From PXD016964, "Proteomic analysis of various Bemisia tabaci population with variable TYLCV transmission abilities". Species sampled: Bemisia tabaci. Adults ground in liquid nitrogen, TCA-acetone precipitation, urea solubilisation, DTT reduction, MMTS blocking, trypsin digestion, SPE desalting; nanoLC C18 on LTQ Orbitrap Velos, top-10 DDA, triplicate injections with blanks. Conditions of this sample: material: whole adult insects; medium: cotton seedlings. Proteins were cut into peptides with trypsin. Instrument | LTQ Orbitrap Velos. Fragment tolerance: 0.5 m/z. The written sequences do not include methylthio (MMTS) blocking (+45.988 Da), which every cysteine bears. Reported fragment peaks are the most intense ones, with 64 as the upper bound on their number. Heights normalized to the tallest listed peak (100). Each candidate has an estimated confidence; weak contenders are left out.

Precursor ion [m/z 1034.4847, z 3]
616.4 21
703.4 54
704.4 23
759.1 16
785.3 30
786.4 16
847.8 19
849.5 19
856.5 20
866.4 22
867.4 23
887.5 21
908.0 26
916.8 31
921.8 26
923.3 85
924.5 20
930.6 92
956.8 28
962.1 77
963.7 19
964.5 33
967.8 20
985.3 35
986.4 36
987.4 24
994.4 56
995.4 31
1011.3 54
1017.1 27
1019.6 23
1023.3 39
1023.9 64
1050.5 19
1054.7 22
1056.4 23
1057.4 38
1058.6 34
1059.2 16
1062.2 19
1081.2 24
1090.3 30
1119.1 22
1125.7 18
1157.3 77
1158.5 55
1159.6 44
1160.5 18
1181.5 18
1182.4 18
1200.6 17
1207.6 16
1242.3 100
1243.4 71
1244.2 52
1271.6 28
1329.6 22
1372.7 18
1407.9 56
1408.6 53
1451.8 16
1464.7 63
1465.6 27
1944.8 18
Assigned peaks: y5 at 616.4, y6 at 703.4, y7 at 866.4, y8 at 923.3, y9 at 994.4, y10 at 1157.3, y17²⁺ at 930.6, y18²⁺ at 1023.9, y19²⁺ at 1059.2, b7 at 785.3, b9 at 985.3, b10 at 1056.4, b11 at 1242.3, b12 at 1329.6, b17²⁺ at 916.8, b18 at 1944.8, b19²⁺ at 1054.7, b20²⁺ at 1090.3, b26²⁺ at 1407.9, y6 M+1 at 704.4, b7 M+1 at 786.4, y8 M+1 at 924.5, y9 M+1 at 995.4, y10 M+1 at 1158.5
Assignment: AEPPQCLSLAWSTDGQTLYAGYSDNVIR [fairly confident]
Mods: only the fixed ones; Formula: C135H205N35O45S2; Intensity explained: 46%; Bond coverage: 13 of 27; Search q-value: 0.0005; Precursor neutral mass: 3100.432 Da; Order not shown by the fragments: A1-L7, S8-L9, T13-T17, D24-V26, I27-R28